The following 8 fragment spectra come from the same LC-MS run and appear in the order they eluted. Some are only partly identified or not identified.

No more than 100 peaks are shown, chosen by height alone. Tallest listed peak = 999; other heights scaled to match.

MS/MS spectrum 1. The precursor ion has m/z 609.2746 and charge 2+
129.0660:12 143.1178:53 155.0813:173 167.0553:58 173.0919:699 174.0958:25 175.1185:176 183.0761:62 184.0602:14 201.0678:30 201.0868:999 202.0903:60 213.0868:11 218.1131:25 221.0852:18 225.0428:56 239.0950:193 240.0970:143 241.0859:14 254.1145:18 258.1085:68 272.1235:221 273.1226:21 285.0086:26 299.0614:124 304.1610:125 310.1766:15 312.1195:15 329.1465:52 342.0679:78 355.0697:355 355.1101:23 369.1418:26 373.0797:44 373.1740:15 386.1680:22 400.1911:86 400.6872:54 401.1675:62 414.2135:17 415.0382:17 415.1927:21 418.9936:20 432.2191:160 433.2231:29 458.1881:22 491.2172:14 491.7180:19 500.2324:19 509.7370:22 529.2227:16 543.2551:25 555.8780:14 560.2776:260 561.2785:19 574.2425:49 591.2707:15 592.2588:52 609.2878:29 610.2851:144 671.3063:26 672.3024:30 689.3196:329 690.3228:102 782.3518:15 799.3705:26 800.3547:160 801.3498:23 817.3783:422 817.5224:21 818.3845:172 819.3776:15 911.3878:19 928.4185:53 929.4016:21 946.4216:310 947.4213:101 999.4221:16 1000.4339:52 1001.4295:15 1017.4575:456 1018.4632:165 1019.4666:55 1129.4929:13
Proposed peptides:
  AEAEQQ[Deamidated]QQER, confident
Modified residues: deamidation on Q6
Formula: C47H76N16O22
Source protein: Phakinin (BFSP2, Q13515)
Observed mass: 1216.535 Da
Residues whose order the peaks leave open: A1-E2
Peak assignments: y1 175.1185; y2 304.1610; y3 432.2191; y4 560.2776; y5 689.3196; y6 817.3783; y7 946.4216; y8 1017.4575; b2 201.0868; b3 272.1235; b4 401.1675; b5 529.2227; y3-H2O 414.2135; y3-NH3 415.1927; y4-NH3 543.2551; y5-H2O 671.3063; y6-H2O 799.3705; y6-NH3 800.3547; y6-H2O(2+) 400.1911; y7-H2O 928.4185; y7-NH3 929.4016; y8-NH3 1000.4339; y8-H2O(2+) 500.2324; b2-H2O 183.0761; b3-H2O 254.1145; a2 173.0919; a4 373.1740; int(EQ-H2O) 240.0970; int(EQ) 258.1085; int(AEQ) 329.1465; int(QQ[Deamidated]Q) 386.1680; int(EAEQ) 458.1881; a2 M+1 174.0958; b2 M+1 202.0903; y3 M+1 433.2231; y4 M+1 561.2785; y5 M+1 690.3228; y6 M+1 818.3845; y7 M+1 947.4213; y8-NH3 M+1 1001.4295; y8 M+1 1018.4632; y8 M+2 1019.4666

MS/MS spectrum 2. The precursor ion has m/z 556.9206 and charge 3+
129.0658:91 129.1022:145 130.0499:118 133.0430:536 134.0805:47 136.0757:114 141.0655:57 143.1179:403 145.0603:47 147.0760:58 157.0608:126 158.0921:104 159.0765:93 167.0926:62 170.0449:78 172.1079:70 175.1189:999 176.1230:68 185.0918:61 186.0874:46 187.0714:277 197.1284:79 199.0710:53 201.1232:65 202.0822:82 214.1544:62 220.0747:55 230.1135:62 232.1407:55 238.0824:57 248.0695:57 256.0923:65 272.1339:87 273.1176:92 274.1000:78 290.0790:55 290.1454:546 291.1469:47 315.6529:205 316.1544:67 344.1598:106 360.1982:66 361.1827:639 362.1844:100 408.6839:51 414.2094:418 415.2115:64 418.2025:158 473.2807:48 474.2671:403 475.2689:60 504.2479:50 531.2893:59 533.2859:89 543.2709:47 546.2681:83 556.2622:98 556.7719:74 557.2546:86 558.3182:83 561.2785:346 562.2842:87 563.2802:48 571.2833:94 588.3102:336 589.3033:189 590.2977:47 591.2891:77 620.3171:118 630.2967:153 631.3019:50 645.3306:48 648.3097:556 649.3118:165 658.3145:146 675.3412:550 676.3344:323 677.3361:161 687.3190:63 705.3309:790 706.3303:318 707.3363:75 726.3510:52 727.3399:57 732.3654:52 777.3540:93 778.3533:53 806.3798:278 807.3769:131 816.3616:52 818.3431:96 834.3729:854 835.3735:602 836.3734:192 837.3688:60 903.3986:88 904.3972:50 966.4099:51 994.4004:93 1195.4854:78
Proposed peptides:
  [Carbamidomethyl]-RAEFSGEC[Carbamidomethyl]SNLADR, leaning
Observed mass: 1667.740 Da
Peak assignments: y1 175.1189; y2 290.1454; y3 361.1827; y4 474.2671; y5 588.3102; y6 675.3412; b3 414.2094; b4 561.2785; b5 648.3097; b6 705.3309; b7 834.3729; b8 994.4004; b10 1195.4854; y1-NH3 158.0921; y2-H2O 272.1339; y2-NH3 273.1176; y3-NH3 344.1598; y5-NH3 571.2833; y6-NH3 658.3145; y7-NH3 818.3431; b2-H2O(2+) 134.0805; b4-H2O 543.2709; b5-H2O 630.2967; b5-H2O(2+) 315.6529; b6-H2O 687.3190; b7-H2O 816.3616; b7-H2O(2+) 408.6839; a4 533.2859; a5 620.3171; a6 677.3361; a7 806.3798; a8 966.4099; int(SG) 145.0603; int(GE-CO) 159.0765; int(GE) 187.0714; int(SN) 202.0822; int(C[Carbamidomethyl]S-CO) 220.0747; int(C[Carbamidomethyl]S) 248.0695; int(EC[Carbamidomethyl]) 290.0790; imm(C(cam)) 133.0430; y1 M+1 176.1230; y2 M+1 291.1469; b5-H2O(2+) M+1 316.1544; y3 M+1 362.1844; b3 M+1 415.2115; y4 M+1 475.2689; b4 M+1 562.2842; b5-H2O M+1 631.3019; b5 M+1 649.3118; b6 M+1 706.3303; b6 M+2 707.3363; a7 M+1 807.3769; b7 M+1 835.3735; b7 M+2 836.3734

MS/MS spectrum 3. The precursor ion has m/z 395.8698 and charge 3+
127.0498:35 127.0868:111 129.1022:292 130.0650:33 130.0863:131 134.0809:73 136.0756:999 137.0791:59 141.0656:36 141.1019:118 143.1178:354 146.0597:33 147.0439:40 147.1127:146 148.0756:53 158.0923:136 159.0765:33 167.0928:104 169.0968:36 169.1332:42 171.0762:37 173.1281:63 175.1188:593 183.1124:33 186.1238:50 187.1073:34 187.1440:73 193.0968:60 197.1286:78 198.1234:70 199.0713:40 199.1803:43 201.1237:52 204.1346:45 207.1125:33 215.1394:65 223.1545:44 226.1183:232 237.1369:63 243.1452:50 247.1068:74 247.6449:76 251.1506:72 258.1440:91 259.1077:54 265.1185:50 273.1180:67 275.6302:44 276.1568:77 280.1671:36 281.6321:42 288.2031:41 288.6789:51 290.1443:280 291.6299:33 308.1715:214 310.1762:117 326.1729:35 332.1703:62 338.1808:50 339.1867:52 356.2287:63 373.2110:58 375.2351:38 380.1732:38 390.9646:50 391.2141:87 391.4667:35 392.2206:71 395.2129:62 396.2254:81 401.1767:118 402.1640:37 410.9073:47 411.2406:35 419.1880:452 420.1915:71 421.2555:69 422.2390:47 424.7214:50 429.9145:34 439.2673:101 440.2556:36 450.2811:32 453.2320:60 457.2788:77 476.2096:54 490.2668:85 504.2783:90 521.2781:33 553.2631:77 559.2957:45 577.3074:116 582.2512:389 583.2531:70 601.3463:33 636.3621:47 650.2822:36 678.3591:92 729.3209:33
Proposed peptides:
  [Carbamidomethyl]-GKITFYEDR, tentative
  GK[Carbamidomethyl]ITFYEDR, doubtful
Observed mass: 1184.588 Da
Peak assignments for the leading candidate: y1 175.1188; y2 290.1443; y3 419.1880; y4 582.2512; y4(2+) 291.6299; y5 729.3209; b2 243.1452; b3 356.2287; b4 457.2788; y1-NH3 158.0923; y2-NH3 273.1180; y3-H2O 401.1767; y3-NH3 402.1640; b2-NH3 226.1183; b4-H2O 439.2673; int(IT-CO) 187.1440; int(IT-H2O) 197.1286; int(IT) 215.1394; imm(Y) 136.0756; imm(Y) M+1 137.0791; y3 M+1 420.1915; y4 M+1 583.2531

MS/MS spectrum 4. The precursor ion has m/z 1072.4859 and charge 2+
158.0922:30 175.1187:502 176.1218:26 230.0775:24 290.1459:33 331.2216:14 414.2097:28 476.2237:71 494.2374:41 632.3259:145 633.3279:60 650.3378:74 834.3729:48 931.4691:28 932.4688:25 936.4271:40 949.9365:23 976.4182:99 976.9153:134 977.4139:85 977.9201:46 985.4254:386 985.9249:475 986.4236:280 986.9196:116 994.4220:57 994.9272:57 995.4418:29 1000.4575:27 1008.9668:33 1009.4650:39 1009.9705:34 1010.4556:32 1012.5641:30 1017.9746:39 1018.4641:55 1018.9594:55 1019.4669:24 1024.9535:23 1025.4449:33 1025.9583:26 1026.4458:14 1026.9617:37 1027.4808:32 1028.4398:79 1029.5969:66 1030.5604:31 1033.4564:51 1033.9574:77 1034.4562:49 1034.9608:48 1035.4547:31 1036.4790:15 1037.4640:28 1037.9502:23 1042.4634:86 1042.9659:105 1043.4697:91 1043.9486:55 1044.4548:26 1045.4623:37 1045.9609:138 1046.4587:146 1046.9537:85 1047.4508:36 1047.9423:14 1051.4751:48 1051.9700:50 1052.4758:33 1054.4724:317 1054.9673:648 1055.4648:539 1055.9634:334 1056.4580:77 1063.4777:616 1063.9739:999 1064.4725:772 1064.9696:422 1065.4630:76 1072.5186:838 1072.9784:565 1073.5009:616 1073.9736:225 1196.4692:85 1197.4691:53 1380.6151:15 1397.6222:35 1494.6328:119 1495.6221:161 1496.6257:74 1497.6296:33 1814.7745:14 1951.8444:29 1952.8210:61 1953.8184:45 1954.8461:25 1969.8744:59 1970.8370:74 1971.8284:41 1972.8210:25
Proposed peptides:
  [Carbamidomethyl]-RAEFSGEC[Carbamidomethyl]SNLADRGFDR, doubtful
  RAE[Carbamidomethyl]FSGEC[Carbamidomethyl]SNLADRGFDR, doubtful
Observed mass: 2142.957 Da
Peak assignments for the leading candidate: y1 175.1187; y2 290.1459; y4 494.2374; y5 650.3378; b3 414.2097; b7 834.3729; b13 1494.6328; b17 1969.8744; b17(2+) 985.4254; y1-NH3 158.0922; y4-H2O 476.2237; y5-H2O 632.3259; y8-H2O 931.4691; b17-H2O 1951.8444; b17-NH3 1952.8210; b17-H2O(2+) 976.4182; b17-NH3(2+) 976.9153; parent-H2O(2+) 1063.4777; parent-NH3(2+) 1063.9739; y1 M+1 176.1218; y5-H2O M+1 633.3279; y8-H2O M+1 932.4688; b17-NH3(2+) M+1 977.4139; b17-NH3(2+) M+2 977.9201; b17(2+) M+1 985.9249; b17(2+) M+2 986.4236; b17(2+) M+3 986.9196; parent-NH3(2+) M+1 1064.4725; parent-NH3(2+) M+2 1064.9696; parent-NH3(2+) M+3 1065.4630; b17-NH3 M+1 1953.8184

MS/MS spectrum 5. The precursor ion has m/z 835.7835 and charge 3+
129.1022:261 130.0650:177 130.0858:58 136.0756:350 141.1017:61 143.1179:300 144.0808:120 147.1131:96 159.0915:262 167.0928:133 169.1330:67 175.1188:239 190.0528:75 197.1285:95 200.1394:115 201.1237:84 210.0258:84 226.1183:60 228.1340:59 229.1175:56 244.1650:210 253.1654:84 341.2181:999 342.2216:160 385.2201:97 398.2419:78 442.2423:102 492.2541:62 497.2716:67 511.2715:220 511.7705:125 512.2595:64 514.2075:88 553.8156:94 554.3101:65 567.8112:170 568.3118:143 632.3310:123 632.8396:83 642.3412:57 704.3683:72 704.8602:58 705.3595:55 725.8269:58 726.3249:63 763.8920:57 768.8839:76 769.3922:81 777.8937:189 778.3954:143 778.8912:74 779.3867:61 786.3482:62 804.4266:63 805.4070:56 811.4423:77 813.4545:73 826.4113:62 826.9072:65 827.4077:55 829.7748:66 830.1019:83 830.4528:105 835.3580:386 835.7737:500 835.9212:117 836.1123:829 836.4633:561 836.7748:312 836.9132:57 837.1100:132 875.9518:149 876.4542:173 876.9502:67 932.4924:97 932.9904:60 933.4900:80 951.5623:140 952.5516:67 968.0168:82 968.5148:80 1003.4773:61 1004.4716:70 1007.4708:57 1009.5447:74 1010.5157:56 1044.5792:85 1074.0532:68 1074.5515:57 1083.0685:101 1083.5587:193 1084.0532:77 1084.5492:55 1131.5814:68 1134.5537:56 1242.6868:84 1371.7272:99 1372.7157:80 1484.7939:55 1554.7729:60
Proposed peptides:
  LRDKQWH[Carbamidomethyl]LEGSFPVLATEPPK, doubtful
  LRDK[Carbamidomethyl]QWHLEGSFPVLATEPPK, doubtful
  LRD[Carbamidomethyl]KQWHLEGSFPVLATEPPK, doubtful
Observed mass: 2504.329 Da
Peak assignments for the leading candidate: y1 147.1131; y2 244.1650; y3 341.2181; y6 642.3412; y9 951.5623; y12 1242.6868; y13 1371.7272; y14 1484.7939; b3 385.2201; b7(2+) 511.2715; b8(2+) 567.8112; b9(2+) 632.3310; b11(2+) 704.3683; b12 1554.7729; b12(2+) 777.8937; b13(2+) 826.4113; b14(2+) 875.9518; b15(2+) 932.4924; b16(2+) 968.0168; b18(2+) 1083.0685; b19(2+) 1131.5814; y1-H2O 129.1022; y1-NH3 130.0858; b2-NH3 253.1654; b12-H2O(2+) 768.8839; b12-NH3(2+) 769.3922; b17-H2O(2+) 1009.5447; b18-H2O(2+) 1074.0532; parent-H2O(3+) 829.7748; parent(3+) 835.7737; int(PV-CO) 169.1330; int(PV) 197.1285; imm(W) 159.0915; y3 M+1 342.2216; b7(2+) M+1 511.7705; b8(2+) M+1 568.3118; b12(2+) M+1 778.3954; b12(2+) M+2 778.8912; b12(2+) M+3 779.3867; b13(2+) M+1 826.9072; b13(2+) M+2 827.4077; parent-H2O(3+) M+1 830.1019; parent(3+) M+1 836.1123; b14(2+) M+1 876.4542; b14(2+) M+2 876.9502; b15(2+) M+1 932.9904; b15(2+) M+2 933.4900; b16(2+) M+1 968.5148; b18-H2O(2+) M+1 1074.5515

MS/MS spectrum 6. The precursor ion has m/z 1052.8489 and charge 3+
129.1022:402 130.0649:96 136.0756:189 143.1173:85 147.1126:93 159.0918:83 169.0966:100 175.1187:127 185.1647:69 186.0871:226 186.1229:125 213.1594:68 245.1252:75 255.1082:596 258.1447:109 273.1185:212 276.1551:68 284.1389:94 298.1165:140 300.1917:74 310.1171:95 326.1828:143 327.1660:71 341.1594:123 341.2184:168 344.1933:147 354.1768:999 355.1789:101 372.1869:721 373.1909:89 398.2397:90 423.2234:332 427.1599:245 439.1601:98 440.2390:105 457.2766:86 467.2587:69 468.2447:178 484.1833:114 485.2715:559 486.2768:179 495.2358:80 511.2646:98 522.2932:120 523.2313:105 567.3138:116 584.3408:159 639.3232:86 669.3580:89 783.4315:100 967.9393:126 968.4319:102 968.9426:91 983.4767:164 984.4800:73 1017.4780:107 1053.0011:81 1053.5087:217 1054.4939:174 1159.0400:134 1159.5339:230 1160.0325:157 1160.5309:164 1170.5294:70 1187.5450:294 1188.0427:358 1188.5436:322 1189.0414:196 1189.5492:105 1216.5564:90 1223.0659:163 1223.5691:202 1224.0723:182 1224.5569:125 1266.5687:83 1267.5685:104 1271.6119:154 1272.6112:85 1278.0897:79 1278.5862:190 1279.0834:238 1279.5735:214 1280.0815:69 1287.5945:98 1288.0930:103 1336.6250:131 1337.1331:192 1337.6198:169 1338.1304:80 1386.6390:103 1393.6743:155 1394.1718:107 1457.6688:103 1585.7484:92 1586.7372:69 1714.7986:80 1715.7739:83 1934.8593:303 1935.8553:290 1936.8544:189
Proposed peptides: no confident match
Observed mass: 3155.525 Da

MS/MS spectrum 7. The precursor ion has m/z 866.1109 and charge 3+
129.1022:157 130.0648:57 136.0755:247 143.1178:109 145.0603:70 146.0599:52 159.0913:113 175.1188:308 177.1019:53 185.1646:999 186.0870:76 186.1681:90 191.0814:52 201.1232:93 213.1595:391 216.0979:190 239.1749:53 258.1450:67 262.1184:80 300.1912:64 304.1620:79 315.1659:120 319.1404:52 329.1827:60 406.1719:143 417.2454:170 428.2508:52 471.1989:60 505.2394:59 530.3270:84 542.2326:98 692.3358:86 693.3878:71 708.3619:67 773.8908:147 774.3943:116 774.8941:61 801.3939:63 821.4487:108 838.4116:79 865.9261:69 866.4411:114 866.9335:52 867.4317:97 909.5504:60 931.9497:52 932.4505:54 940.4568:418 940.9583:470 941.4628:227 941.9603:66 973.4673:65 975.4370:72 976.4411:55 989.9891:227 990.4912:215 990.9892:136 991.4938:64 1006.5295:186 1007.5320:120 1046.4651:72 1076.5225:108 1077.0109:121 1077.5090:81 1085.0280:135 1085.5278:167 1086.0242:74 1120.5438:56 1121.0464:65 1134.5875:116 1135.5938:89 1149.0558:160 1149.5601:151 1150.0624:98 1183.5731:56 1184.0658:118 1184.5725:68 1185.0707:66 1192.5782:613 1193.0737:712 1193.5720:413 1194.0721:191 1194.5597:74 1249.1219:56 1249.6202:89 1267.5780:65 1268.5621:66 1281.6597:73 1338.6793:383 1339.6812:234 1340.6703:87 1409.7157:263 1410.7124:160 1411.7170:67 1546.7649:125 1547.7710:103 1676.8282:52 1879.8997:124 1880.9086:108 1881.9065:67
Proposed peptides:
  VLSGAW[Trp->Kynurenin]VGFEHAGFQGQQYILER, fairly confident
Modified residues: oxidation to kynurenine on W6
Formula: C119H174N32O34
Source protein: Beta-crystallin A4 (CRYBA4, P53673)
Observed mass: 2595.311 Da
Residues whose order the peaks leave open: G8-F9, G16-Q17
Peak assignments: y1 175.1188; y2 304.1620; y3 417.2454; y4 530.3270; y5 693.3878; y6 821.4487; y8 1006.5295; y9 1134.5875; y10 1281.6597; y11 1338.6793; y12 1409.7157; y13 1546.7649; y13(2+) 773.8908; y14(2+) 838.4116; y16 1879.8997; y16(2+) 940.4568; y17(2+) 989.9891; y18(2+) 1085.0280; y19(2+) 1120.5438; y20(2+) 1149.0558; y21(2+) 1192.5782; y22(2+) 1249.1219; b2 213.1595; b3 300.1912; b5 428.2508; y18-NH3(2+) 1076.5225; y21-H2O(2+) 1183.5731; y21-NH3(2+) 1184.0658; a2 185.1646; int(SG) 145.0603; int(QG) 186.0870; int(LS) 201.1232; int(SGA) 216.0979; int(LSG) 258.1450; int(AW[Trp->Kynurenin]) 262.1184; int(GAW[Trp->Kynurenin]) 319.1404; int(LSGA) 329.1827; int(SGAW[Trp->Kynurenin]) 406.1719; int(GFEH) 471.1989; imm(Y) 136.0755; imm(W) 159.0913; a2 M+1 186.1681; y13(2+) M+1 774.3943; y13(2+) M+2 774.8941; y16(2+) M+1 940.9583; y16(2+) M+2 941.4628; y16(2+) M+3 941.9603; y17(2+) M+1 990.4912; y17(2+) M+2 990.9892; y17(2+) M+3 991.4938; y8 M+1 1007.5320; y18(2+) M+1 1085.5278; y18(2+) M+2 1086.0242; y19(2+) M+1 1121.0464; y9 M+1 1135.5938; y20(2+) M+1 1149.5601; y20(2+) M+2 1150.0624; y21-NH3(2+) M+1 1184.5725; y21-NH3(2+) M+2 1185.0707; y21(2+) M+1 1193.0737; y21(2+) M+2 1193.5720; y21(2+) M+3 1194.0721; y22(2+) M+1 1249.6202; y11 M+1 1339.6812; y12 M+1 1410.7124; y12 M+2 1411.7170; y13 M+1 1547.7710; y16 M+1 1880.9086; y16 M+2 1881.9065

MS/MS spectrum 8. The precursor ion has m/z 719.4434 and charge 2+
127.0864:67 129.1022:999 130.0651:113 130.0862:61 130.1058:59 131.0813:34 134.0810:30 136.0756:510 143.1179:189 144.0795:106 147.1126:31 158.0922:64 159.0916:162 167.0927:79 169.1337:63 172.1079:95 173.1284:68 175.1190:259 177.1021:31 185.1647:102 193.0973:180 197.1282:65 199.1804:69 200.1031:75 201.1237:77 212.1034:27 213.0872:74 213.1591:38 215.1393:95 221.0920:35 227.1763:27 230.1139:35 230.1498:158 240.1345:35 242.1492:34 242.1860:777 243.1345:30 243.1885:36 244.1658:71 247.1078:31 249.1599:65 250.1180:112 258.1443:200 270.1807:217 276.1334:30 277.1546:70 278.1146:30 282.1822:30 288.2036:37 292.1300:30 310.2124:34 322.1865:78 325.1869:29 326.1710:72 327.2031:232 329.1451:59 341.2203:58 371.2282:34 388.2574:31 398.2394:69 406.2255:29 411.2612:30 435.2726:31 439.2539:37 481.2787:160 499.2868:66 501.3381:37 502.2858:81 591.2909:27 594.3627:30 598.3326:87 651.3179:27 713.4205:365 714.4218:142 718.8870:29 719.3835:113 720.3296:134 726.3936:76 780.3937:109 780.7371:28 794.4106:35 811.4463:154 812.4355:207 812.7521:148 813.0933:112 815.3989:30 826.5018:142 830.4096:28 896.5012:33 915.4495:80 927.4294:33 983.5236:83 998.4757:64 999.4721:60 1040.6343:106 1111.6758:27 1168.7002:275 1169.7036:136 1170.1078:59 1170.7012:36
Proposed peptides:
  [Carbamidomethyl]-VLGATLLPDLIQK, fairly confident
Modified residues: carbamidomethylation on the N-terminus
Formula: C66H116N16O19
Source protein: Puromycin-sensitive aminopeptidase (NPEPPS, P55786)
Observed mass: 1436.872 Da
Residues whose order the peaks leave open: V1-L2, P8-D9, I11-Q12
Peak assignments: y1 147.1126; y3 388.2574; y4 501.3381; y6 713.4205; y7 826.5018; y9 1040.6343; y10 1111.6758; y11 1168.7002; b2 270.1807; b3 327.2031; b4 398.2394; b5 499.2868; y1-NH3 130.0862; y2-NH3 258.1443; y3-NH3 371.2282; b5-H2O 481.2787; b6-H2O 594.3627; a1 129.1022; a2 242.1860; int(TL-H2O) 197.1282; int(LL-CO) 199.1804; int(GAT-H2O) 212.1034; int(PD) 213.0872; int(TL) 215.1393; int(LL) 227.1763; int(GAT) 230.1139; int(IQ) 242.1492; int(LPD) 326.1710; int(LLPD) 439.2539; a1 M+1 130.1058; a2 M+1 243.1885; y6 M+1 714.4218; y11 M+1 1169.7036; y11 M+2 1170.7012

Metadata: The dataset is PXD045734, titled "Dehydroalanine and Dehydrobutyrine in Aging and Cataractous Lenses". The sample analysed here came from Homo sapiens. The study quantifies dehydroalanine and dehydrobutyrine modifications on human lens proteins as a function of donor age and age-related nuclear cataract. Lenses from donors of different age groups, with or without cataract, were dissected into regions and fractionated by solubility before label-free proteomics. Sample details: material: lens fiber cells; extract: urea-insoluble fraction; lens region: outer nucleus. Digested with trypsin. The instrument was Q Exactive, and the fragmentation method was HCD.